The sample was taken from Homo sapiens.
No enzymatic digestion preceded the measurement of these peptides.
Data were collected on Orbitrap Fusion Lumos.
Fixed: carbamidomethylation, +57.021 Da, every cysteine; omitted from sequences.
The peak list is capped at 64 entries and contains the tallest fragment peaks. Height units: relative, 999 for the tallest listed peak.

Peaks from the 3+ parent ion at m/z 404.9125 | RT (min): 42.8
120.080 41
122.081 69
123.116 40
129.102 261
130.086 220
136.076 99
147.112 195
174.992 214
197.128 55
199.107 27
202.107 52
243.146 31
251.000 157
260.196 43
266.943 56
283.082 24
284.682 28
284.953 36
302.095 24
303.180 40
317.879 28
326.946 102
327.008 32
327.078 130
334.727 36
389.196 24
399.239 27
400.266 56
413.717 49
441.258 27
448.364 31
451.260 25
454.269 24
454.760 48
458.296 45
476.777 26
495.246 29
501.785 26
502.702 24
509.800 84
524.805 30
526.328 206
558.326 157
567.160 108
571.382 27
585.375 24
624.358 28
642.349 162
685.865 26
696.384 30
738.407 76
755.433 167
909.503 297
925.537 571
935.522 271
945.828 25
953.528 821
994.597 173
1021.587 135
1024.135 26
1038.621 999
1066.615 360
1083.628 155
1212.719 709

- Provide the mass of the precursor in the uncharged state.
  In daltons, 1211.716, from (m/z − 1.00728) × 3.

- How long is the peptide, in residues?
  Residues: 10.

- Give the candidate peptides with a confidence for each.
    RTMPRIPTLK, 99%

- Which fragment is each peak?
  129.10 (y1-H2O) | 130.09 (y1-NH3) | 147.11 (y1) | 199.11 (int PT) | 260.20 (y2) | 389.20 (b3) | 399.24 (parent-NH3(3+)) | 458.30 (y4) | 524.81 (b9-H2O(2+)) | 571.38 (y5) | 642.35 (b5) | 738.41 (b6-NH3) | 755.43 (b6) | 925.54 (a8) | 935.52 (b8-H2O) | 953.53 (b8) | 1038.62 (a9) | 1066.62 (b9) | 1212.72 (parent)

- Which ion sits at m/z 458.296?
  m/z 458.296 is identified as y4, representing the last 4 residues (PTLK), charge 1+.

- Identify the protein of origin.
  Cytokine receptor common subunit gamma (IL2RG, P31785), residues 285 to 294.

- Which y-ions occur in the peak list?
  y1, y2, y4 and y5.